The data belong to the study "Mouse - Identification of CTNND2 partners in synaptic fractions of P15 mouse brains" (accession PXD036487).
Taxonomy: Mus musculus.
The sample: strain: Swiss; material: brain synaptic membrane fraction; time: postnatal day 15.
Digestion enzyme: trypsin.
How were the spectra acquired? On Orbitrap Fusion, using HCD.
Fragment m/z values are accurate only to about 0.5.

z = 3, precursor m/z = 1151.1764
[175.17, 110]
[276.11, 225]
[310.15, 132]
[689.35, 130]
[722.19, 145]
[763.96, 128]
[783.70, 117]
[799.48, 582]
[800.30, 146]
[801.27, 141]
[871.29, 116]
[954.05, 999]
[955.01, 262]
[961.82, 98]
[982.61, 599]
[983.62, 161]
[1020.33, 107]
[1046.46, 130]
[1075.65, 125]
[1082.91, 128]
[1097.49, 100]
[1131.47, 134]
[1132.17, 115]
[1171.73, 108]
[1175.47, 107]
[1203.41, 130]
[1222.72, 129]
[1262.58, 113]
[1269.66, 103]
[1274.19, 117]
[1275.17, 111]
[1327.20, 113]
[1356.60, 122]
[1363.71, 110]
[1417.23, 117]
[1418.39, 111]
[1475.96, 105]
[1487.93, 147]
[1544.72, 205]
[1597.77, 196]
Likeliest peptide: ERGWSGNTWGGVSIGPPDPGPNGETYEDFDTR as its M+1 isotope
Confidence: less likely
Other candidates: none found
Precursor neutral mass: 3450.507 Da (M+1 peak)
Fragment matches: 175.17: y1, 276.11: y2, 1046.46: y8, 1175.47: y9, 1597.77: y14, 799.48: y14++, 954.05: y17++, 982.61: y18++, 1082.91: y20++, 1132.17: y21++, 1131.47: b10, 1544.72: b15, 1203.41: b24++, 871.29: b8-NH3, 1269.66: b12-H2O, 1356.60: b13-H2O